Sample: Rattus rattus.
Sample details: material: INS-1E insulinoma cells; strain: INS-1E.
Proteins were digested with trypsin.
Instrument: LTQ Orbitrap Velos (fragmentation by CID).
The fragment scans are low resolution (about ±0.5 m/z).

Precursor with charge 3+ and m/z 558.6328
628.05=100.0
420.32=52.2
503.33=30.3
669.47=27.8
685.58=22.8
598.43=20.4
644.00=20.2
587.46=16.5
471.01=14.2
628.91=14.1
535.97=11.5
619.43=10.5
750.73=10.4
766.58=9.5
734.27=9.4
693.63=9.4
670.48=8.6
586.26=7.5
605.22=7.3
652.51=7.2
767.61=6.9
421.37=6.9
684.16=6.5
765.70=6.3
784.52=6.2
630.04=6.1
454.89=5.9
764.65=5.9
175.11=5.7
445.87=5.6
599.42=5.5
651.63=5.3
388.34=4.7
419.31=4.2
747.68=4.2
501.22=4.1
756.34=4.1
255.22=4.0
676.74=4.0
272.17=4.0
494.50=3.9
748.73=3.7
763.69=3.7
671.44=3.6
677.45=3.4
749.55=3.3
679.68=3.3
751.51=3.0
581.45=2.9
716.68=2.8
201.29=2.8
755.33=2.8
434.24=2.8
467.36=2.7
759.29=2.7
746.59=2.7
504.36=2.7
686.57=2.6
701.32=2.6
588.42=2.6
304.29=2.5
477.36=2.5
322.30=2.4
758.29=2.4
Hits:
#1 [+304.2054]-DGQERDAPIVNR, 0.99
Formula: C62[13C]7H116N23[15N]O24 | Precursor error: -2.0 ppm | Explained intensity: 60% | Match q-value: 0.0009 | Protein: Fibronectin (Fn1, P04937) | Residues: 1157-1168 | Measured neutral mass: 1672.877 Da | Residues the ladder does not order: Q3-E4, P8-I9
Peak labels: 175.11 -> y1 +R; 388.34 -> y3 +VN; 598.43 -> y5 +PI; 669.47 -> y6 +A; 784.52 -> y7 +D; 471.01 -> y8 2+ +R; 628.05 -> y11 2+ +GQE; 420.32 -> b1 +[+304.2054]-D; 477.36 -> b2 +G; 734.27 -> b4 +QE; 503.33 -> b6 2+ +RD; 644.00 -> b9 2+ +API; 693.63 -> b10 2+ +V; 750.73 -> b11 2+ +N; 272.17 -> y2-NH3; 587.46 -> b8 2+ or b3-H2O; 421.37 -> b1 iso1; 670.48 -> y6 iso1